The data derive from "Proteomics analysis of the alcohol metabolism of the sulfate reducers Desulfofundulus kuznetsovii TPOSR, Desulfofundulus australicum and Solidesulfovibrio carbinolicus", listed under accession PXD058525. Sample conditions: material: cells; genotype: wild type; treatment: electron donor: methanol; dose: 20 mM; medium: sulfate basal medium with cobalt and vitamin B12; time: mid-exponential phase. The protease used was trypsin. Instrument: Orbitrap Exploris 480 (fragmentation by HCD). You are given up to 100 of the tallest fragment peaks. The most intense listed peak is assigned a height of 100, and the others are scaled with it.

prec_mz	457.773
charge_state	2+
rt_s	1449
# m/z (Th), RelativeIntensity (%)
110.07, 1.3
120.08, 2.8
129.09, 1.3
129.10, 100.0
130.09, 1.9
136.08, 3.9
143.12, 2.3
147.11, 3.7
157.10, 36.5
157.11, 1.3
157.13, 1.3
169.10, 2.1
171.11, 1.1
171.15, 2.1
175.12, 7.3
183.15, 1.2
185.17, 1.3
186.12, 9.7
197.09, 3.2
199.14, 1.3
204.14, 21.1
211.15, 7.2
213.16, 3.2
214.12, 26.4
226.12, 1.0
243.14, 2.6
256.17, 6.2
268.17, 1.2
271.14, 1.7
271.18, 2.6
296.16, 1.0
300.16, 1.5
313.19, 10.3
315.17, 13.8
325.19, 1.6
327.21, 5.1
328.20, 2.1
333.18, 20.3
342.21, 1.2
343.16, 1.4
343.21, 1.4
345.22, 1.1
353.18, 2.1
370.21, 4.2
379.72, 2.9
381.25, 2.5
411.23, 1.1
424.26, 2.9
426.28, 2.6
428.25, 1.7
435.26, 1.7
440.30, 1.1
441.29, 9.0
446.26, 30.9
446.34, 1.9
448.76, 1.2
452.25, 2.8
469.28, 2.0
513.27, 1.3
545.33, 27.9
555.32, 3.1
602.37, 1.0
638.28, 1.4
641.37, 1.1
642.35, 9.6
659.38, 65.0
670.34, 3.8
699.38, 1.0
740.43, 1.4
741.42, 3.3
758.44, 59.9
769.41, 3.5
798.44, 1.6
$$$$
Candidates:
#1 GVVNVLEGK (almost certain, 99%)
Bond coverage: 7 of 8; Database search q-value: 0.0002; Protein: Elongation factor G (C3Y92_19550, A0A4P6HPS9); Precursor neutral mass: 913.531 Da; Order taken from the database: G1-V2
Fragment ions: {"y1": 147.11, "y2": 204.14, "y3": 333.18, "y4": 446.26, "y5": 545.33, "y6": 659.38, "y7": 758.44, "y7^2": 379.72, "b2": 157.10, "b3": 256.17, "b4": 370.21, "b5": 469.28, "y1-NH3": 130.09, "y2-H2O": 186.12, "y3-H2O": 315.17, "y4-H2O": 428.25, "y6-NH3": 642.35, "y7-H2O": 740.43, "y7-NH3": 741.42, "b4-NH3": 353.18, "b5-NH3": 452.25, "a2": 129.10, "a5": 441.29, "int. VV-CO": 171.15, "int. VL-CO": 185.17, "int. VV": 199.14, "int. VL": 213.16, "int. VN": 214.12, "int. LE": 243.14, "int. LEG": 300.16, "int. VVN": 313.19, "int. NVL": 327.21, "int. VLE": 342.21, "int. VNVL": 426.28}